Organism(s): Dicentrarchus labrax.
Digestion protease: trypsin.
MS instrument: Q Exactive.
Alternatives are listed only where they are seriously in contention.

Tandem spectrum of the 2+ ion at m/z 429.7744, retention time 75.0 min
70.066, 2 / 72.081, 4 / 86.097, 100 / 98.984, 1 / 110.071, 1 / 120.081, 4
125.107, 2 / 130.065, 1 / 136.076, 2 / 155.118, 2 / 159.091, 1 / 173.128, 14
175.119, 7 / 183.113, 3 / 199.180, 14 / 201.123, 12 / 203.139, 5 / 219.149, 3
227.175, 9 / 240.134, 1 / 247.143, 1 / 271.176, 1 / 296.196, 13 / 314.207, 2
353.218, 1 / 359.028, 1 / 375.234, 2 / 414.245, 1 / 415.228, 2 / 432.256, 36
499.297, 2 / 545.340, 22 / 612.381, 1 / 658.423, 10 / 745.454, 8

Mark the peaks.
* 175.12 = y1
* 375.23 = y3
* 432.26 = y4
* 545.34 = y5
* 658.42 = y6
* 745.45 = y7
* 201.12 = b2
* 314.21 = b3
* 271.18 = y2-NH3
* 414.25 = y4-H2O
* 415.23 = y4-NH3
* 183.11 = b2-H2O
* 296.20 = b3-H2O
* 173.13 = a2
* 199.18 = internal LI-CO
* 227.18 = internal LI
* 86.10 = immonium L/I

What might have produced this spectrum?
LSLIGSIR (almost certain)

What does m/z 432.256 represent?
What appears at m/z 432.256 is y4, namely the last 4 residues (GSIR), charge 1+.

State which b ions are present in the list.
b2 and b3.

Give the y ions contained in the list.
y1, y3, y4, y5, y6 and y7.

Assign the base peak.
Assignment for m/z 86.097: immonium L/I, i.e. the immonium ion of leucine or isoleucine.